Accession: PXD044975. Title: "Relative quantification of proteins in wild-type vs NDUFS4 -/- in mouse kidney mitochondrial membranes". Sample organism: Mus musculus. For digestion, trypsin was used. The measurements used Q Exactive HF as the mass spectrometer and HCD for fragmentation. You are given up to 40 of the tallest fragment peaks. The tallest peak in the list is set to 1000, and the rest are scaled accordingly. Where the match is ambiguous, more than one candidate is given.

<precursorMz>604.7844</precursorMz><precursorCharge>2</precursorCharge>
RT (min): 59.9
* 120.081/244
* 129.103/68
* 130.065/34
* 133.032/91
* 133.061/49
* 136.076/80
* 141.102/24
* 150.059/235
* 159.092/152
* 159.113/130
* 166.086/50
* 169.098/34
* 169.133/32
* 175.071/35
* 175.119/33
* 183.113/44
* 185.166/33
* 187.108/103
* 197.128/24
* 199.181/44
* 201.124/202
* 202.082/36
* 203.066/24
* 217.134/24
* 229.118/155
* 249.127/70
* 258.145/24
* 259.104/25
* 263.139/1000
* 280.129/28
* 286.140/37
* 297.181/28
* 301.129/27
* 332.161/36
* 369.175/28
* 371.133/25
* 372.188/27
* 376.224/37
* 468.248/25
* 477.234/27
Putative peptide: DSWNSGIISVM
P(correct): 50%
Alternative assignments: none
Neutral mass: 1207.554 Da
Assigned peaks:
* 120.081/244 <?>
* 129.103/68 <?>
* 130.065/34 <?>
* 133.032/91 <?>
* 133.061/49 <?>
* 136.076/80 <?>
* 141.102/24 <?>
* 150.059/235 <y(1)>
* 159.092/152 <imm(W)>
* 159.113/130 <?>
* 166.086/50 <?>
* 169.098/34 <?>
* 169.133/32 <?>
* 175.071/35 <a(2)>
* 175.119/33 <?>
* 183.113/44 <?>
* 185.166/33 <?>
* 187.108/103 <?>
* 197.128/24 <?>
* 199.181/44 <?>
* 201.124/202 <?>
* 202.082/36 <?>
* 203.066/24 <b(2)>
* 217.134/24 <?>
* 229.118/155 <?>
* 249.127/70 <y(2)>
* 258.145/24 <?>
* 259.104/25 <?>
* 263.139/1000 <?>
* 280.129/28 <?>
* 286.140/37 <?>
* 297.181/28 <?>
* 301.129/27 <?>
* 332.161/36 <?>
* 369.175/28 <?>
* 371.133/25 <b(3)-18>
* 372.188/27 <?>
* 376.224/37 <?>
* 468.248/25 <?>
* 477.234/27 <?>